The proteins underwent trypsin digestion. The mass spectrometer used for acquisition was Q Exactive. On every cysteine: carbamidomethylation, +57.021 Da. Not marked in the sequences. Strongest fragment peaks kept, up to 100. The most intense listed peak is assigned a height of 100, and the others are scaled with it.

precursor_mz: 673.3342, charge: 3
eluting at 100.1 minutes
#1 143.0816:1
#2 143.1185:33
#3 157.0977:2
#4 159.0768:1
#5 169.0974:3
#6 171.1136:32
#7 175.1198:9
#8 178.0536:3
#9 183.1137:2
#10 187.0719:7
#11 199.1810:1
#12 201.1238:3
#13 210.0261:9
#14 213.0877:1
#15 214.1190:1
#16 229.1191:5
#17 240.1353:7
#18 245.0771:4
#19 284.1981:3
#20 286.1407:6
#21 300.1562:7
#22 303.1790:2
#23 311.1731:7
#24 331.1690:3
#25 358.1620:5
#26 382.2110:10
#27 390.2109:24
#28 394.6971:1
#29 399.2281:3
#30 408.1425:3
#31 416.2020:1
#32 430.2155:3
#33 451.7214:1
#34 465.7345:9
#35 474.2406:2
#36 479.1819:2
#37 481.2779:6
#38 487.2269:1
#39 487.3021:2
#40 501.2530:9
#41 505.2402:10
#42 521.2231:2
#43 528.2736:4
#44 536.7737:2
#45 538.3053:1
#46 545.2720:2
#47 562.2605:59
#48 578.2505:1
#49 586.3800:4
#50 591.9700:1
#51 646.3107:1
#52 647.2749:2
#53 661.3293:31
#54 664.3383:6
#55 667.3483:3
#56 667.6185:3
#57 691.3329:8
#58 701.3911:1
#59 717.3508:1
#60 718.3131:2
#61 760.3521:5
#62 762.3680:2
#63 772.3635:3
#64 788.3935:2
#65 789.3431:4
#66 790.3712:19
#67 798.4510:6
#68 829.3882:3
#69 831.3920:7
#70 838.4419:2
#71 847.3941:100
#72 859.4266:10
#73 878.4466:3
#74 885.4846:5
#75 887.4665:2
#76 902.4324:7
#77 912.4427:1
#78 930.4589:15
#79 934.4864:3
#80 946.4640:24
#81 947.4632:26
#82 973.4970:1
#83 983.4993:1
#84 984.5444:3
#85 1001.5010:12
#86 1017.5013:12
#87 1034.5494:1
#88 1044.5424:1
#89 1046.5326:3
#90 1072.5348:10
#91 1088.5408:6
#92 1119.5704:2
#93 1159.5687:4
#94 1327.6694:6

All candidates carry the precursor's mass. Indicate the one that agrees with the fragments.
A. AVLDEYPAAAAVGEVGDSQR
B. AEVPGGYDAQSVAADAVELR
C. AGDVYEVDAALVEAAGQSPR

AVLDEYPAAAAVGEVGDSQR (A).

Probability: 99%
Fragment annotation: int AA = 143.08, a2 = 143.12, int VG = 157.10, int GE-CO = 159.08, int PA = 169.10, b2 = 171.11, y1 = 175.12, int GE = 187.07, int LD-CO = 201.12, int AAA = 214.12, int LD = 229.12, int PAA = 240.14, int DE = 245.08, b3 = 284.20, int VGE = 286.14, y2 = 303.18, int PAAA = 311.17, y6^2+ = 331.17, int LDE = 358.16, int PAAAA = 382.21, y3 = 390.21, b4 = 399.23, int DEY = 408.14, int PAAAAV = 481.28, y4-H2O = 487.23, y4 = 505.24, int LDEY = 521.22, b5 = 528.27, y5 = 562.26, y6 = 661.33, y14^2+ = 664.34, b6 = 691.33, y7-H2O = 772.36, b7 = 788.39, y7 = 790.37, y8-H2O = 829.39, y8 = 847.39, b8 = 859.43, b9-H2O = 912.44, b9 = 930.46, y9 = 946.46, y9 13C = 947.46, a10 = 973.50, b10-H2O = 983.50, b10 = 1001.50, y10 = 1017.50, a11 = 1044.54, b11 = 1072.53, y11 = 1088.54, y12 = 1159.57, y14 = 1327.67
Likely co-fragmented peptide: YKQLGNVMVVSPDVGGVVR, 3+, precursor 673.04. Ions: y5 = 487.30, y8 = 798.45, y9 = 885.48, b8 = 934.49